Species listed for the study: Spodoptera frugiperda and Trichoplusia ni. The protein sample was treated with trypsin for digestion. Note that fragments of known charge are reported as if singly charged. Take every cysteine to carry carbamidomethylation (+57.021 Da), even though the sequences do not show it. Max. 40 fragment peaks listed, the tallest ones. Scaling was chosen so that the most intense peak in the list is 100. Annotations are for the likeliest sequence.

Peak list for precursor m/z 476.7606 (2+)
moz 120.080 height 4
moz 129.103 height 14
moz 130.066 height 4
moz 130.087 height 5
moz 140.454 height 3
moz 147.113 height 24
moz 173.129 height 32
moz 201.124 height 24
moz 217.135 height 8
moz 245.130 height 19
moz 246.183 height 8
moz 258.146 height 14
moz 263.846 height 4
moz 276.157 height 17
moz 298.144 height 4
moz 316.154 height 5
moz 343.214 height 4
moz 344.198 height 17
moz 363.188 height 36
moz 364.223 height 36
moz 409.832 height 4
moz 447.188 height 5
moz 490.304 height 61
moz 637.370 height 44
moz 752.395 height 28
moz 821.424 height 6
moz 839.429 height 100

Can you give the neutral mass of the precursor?
A neutral mass of 951.507 Da follows from (m/z − 1.00728) × 2.

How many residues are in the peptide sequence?
8 residues long.

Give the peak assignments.
- 147.113: y1+ +K
- 246.183: y2+ +V
- 490.304: y4+ +PF
- 637.370: y5+ +F
- 752.395: y6+ +D
- 839.429: y7+ +S
- 201.124: b2+ +LS
- 316.154: b3+ +D
- 129.103: y1-H2O+
- 130.087: y1-NH3+
- 821.424: y7-H2O+
- 298.144: b3-H2O+
- 173.129: a2+
- 217.135: FP-CO internal
- 245.130: FP internal
- 344.198: PFV internal
- 447.188: SDFP internal
- 120.080: Imm-F

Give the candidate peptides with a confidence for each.
LSDFPFVK (secure)

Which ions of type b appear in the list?
b2 and b3.

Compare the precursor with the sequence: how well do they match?
The m/z should be 476.7606 in theory, so the error is +0.1 ppm.

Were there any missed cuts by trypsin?
No missed sites.

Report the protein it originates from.
Vesicle-fusing ATPase (SFRICE_003131, A0A2H1VZQ1, Spodoptera frugiperda), residues 559 to 566 (not unique: other genes encoding it, 2).